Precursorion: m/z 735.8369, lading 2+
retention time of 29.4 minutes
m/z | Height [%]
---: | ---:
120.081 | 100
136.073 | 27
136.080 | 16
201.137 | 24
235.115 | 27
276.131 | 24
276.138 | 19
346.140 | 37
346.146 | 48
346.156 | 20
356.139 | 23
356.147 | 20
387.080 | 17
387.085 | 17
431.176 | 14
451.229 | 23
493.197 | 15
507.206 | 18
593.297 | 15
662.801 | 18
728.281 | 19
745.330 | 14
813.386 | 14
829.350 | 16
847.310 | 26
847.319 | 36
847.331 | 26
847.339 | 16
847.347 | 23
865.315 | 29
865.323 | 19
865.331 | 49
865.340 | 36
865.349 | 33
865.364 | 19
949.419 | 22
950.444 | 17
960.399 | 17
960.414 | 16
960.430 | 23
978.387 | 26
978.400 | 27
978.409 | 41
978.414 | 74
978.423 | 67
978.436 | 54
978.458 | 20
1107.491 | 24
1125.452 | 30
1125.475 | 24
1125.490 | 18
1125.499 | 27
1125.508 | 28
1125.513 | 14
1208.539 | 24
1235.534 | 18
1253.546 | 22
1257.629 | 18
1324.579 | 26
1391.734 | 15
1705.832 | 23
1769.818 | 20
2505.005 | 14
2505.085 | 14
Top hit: HPEEWADLFQAAG
ID confidence: 99%
Lower-ranked matches: -
Calculated monoisotopic mass: 1469.6575 Da
Mass error: +1.2 ppm
Bond coverage: 8 of 12
From protein: Tissue alpha-L-fucosidase (FUCA1, P04066)
Organism: Homo sapiens
Neutral mass: 1469.659 Da
Residues whose order the peaks leave open: H1-P2, W5-D7, A12-G13
Fragment assignments: 120.081 [F immonium], 235.115 [b2], 346.146 [b3-H2O], 356.139 [internal PEE], 493.197 [b4], 662.801 [b11 2+], 728.281 [internal PEEWAD], 847.339 [b7-H2O], 865.349 [b7], 960.414 [b8-H2O], 960.430 [y9-H2O], 978.436 [b8], 978.458 [y9], 1107.491 [y10], 1125.499 [b9], 1235.534 [b10-H2O], 1253.546 [b10], 1324.579 [b11]

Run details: Sample organism: Homo sapiens. Experimental condition: run type: fraction series; strain: IHW09061; material: HLA-homozygous B lymphoblastoid cells; medium: RPMI with 15% fetal bovine serum and sodium pyruvate; extract: HLA-DQ-bound peptides (SPVL3 antibody affinity eluate); fraction: RP-HPLC fraction 24. Data were acquired on peptides that had not been treated with a protease. Instrument = TripleTOF 5600.